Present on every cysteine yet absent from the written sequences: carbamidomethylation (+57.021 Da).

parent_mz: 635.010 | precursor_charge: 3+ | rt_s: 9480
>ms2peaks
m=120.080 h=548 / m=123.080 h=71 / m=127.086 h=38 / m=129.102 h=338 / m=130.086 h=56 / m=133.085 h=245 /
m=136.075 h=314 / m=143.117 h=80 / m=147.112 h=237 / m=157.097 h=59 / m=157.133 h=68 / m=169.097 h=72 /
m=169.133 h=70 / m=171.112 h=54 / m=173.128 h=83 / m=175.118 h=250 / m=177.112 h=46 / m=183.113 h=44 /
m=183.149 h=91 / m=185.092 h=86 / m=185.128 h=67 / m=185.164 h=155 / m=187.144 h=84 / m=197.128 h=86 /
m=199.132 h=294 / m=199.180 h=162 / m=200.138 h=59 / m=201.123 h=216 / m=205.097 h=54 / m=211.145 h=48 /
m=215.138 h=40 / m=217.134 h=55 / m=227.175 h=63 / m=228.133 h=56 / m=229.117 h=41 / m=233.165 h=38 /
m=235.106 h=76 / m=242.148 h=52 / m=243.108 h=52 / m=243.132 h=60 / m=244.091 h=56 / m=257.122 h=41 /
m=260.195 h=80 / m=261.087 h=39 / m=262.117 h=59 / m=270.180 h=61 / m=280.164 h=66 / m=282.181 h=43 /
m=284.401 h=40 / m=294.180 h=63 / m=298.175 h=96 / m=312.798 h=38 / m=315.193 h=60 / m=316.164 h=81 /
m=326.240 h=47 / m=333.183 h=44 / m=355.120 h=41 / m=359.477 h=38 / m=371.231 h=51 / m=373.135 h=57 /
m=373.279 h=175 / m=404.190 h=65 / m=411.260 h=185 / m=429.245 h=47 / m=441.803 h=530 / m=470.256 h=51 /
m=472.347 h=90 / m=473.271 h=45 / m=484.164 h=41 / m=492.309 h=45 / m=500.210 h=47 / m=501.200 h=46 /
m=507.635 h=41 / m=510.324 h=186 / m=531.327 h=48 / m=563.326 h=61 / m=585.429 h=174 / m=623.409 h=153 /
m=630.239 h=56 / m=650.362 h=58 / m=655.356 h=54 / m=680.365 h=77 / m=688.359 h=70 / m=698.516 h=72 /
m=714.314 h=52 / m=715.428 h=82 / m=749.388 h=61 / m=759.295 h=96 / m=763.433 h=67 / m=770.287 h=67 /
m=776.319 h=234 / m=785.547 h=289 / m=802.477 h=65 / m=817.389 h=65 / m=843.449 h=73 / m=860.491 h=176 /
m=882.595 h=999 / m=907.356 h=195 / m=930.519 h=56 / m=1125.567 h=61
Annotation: 147.112 (y1), 260.195 (y2), 373.279 (y3), 187.144 (y3^2), 472.347 (y4), 585.429 (y5), 698.516 (y6), 785.547 (y7), 882.595 (y8), 441.803 (y8^2), 205.097 (b2), 404.190 (b4), 129.102 (y1-18), 130.086 (y1-17), 759.295 (b7-18), 257.122 (internal-GAQ), 280.164 (internal-LPS-18), 298.175 (internal-LPS), 326.240 (internal-ILV), 373.135 (internal-QN(deam)E), 411.260 (internal-LPSI), 510.324 (internal-PSILV), 623.409 (internal-PSILVL), 120.080 (imm F)
Call: FGAQN(deam)EEMLPSILVLLK
Assignment confidence: toss-up
Lower-ranked matches: FGAQNEEMLPSILVLLK with an M+1 precursor, toss-up
A deamidated peptide is hard to tell from a heavier isotope of the unmodified one.
Source protein: Coatomer subunit gamma-1 (COPG1, Q9Y678)
Location: 498-514
Organism: Homo sapiens
Precursor neutral mass: 1902.008 Da

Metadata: Organism(s): Homo sapiens. Sample details: run type: fraction series; strain: HEK293; material: cells; dose: 1 mg peptide; fraction: 03. Peptides were generated by digestion with trypsin. Fragmentation used: HCD.